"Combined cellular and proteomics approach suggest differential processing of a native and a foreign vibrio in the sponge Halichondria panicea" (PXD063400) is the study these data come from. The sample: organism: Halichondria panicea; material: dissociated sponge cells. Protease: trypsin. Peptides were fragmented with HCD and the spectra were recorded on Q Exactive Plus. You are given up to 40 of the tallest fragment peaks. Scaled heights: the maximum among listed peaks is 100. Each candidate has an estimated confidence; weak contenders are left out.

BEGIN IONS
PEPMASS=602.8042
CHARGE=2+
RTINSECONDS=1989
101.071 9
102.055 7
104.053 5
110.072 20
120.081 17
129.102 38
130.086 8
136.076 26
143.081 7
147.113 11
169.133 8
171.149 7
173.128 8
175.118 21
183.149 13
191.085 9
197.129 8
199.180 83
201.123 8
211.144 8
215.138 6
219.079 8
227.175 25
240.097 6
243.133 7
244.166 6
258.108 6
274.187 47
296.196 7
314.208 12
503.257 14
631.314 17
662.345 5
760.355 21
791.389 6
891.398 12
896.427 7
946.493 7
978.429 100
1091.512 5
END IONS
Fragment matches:
- y1+ +R, 175.118
- y2+ +V, 274.187
- y5+ +GGD, 503.257
- y6+ +Q, 631.314
- y7+ +E, 760.355
- y8+ +M, 891.398
- y9+ +S, 978.429
- y10+ +I, 1091.512
- b2+ +II, 227.175
- b3+ +S, 314.208
- b3-H2O+, 296.196
- a2+, 199.180
- internal IS-CO, 173.128
- internal SM-CO, 191.085
- internal IS, 201.123
- internal SM, 219.079
- internal EQ-H2O, 240.097
- internal EQ, 258.108
- immonium Q, 101.071
- immonium E, 102.055
- immonium M, 104.053
Proposed peptide: IISMEQGGDVR
Confidence: confident
Calculated monoisotopic mass: 1203.5918 Da; Intensity explained: 67%; Cleavages seen: 8 of 10